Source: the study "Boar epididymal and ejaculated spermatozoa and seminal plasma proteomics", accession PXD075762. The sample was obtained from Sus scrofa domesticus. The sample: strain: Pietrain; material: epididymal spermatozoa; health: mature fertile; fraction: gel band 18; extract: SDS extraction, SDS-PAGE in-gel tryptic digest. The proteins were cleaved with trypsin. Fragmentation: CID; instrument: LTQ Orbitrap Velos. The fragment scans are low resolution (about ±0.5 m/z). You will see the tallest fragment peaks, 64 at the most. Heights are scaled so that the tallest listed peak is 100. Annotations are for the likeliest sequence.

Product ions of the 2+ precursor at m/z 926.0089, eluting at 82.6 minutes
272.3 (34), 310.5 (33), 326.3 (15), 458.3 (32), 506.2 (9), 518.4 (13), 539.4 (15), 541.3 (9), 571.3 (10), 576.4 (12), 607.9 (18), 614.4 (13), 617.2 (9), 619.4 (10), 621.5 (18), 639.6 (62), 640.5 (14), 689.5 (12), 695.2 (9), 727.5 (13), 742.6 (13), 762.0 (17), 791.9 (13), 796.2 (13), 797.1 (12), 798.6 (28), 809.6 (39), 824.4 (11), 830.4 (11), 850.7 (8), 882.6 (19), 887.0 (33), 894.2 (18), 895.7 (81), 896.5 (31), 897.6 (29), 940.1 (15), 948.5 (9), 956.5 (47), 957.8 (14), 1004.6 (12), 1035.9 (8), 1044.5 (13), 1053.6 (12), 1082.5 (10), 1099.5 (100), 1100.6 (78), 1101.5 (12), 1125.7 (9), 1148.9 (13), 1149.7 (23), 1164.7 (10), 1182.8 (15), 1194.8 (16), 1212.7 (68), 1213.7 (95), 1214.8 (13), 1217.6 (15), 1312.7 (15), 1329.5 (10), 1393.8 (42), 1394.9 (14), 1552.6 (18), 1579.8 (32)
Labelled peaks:
ion	m/z
y9	1099.5
y7	895.7
y9 isotope	1100.6
y10	1212.7
b6	639.6
b9	956.5
b13	1393.8
b8	809.6
y2	272.3
b14	1579.8
y3	458.3
y7 isotope	896.5
y6	798.6
b6-H2O	621.5
b6 isotope	640.5
b13 isotope	1394.9
b10	1053.6
b11-NH3	1164.7
y4	571.3
Suggested sequence: TLDPLVIGM(+15.99)PQVLWPR (0.99)
Modifications: oxidation on M9
Molecular formula: C86H139N21O22S
Calculated mass: 1850.0124 Da
Precursor error: -5.0 ppm
Intensity explained: 51%
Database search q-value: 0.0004
Precursor neutral mass: 1850.003 Da